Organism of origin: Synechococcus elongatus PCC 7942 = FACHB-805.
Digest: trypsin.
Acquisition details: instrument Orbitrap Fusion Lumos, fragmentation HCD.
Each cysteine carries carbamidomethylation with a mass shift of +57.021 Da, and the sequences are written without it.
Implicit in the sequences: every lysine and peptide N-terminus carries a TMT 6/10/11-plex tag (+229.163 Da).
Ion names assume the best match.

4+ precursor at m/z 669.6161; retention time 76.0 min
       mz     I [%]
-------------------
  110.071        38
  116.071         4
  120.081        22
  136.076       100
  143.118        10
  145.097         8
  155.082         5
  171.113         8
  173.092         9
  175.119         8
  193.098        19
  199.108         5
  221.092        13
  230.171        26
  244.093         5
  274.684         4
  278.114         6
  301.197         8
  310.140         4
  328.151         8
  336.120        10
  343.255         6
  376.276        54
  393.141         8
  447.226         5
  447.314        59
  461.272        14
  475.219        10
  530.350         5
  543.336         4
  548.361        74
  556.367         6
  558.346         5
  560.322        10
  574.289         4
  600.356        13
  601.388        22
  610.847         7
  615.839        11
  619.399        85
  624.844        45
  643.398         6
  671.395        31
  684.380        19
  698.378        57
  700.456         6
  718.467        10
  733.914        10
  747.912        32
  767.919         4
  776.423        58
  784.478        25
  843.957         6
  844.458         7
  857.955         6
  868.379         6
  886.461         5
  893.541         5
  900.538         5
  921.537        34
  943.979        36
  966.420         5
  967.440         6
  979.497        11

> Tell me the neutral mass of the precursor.
With 1.00728 as the proton mass, (m/z − 1.00728) × 4 = 2674.435 Da.

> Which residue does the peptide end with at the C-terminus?
K, that is, lysine.

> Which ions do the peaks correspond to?
imm Y at 136.08, y4 at 619.40, y3 at 548.36, y2 at 447.31, b12(2+) at 776.42, b10(2+) at 698.38, y1 at 376.28, b9(2+) at 624.84, imm H at 110.07, b15(2+) at 943.98, b6 at 921.54, b11(2+) at 747.91, b4 at 671.40, whole tag at 230.17, b5 at 784.48, y4-18 at 601.39, imm F at 120.08, internal-GY-28 at 193.10, b6(2+) at 461.27, internal-GY at 221.09, b9-18(2+) at 615.84, b16(2+) at 979.50, internal-YGD at 336.12, internal-AV-28 at 143.12, internal-PTEF at 475.22, b8(2+) at 560.32, y5 at 718.47, internal-AT at 173.09, internal-GYGD at 393.14, internal-AT-28 at 145.10, y4-18(2+) at 301.20, internal-AV at 171.11, internal-PTE at 328.15, internal-GYG at 278.11, b1 at 343.26, a4 at 643.40, b13(2+) at 857.96, y5-18 at 700.46, y3-18 at 530.35, internal-AT-18 at 155.08, internal-GDA at 244.09, a6 at 893.54, internal-PT at 199.11, b14(2+) at 886.46, b3 at 543.34, internal-PTEFV at 574.29, internal-PTE-18 at 310.14, y3(2+) at 274.68

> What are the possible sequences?
LAEQIHPTEFVGYGDAVATAK
Reliability: high, 99%
Also possible: n/a
Likely co-fragmented peptide: GITINTAHVEYETGNR, charge 3, m/z 668.68; its peaks: y1 at 175.12, y4 at 447.23, y7 at 868.38, b7 at 900.54, y8 at 967.44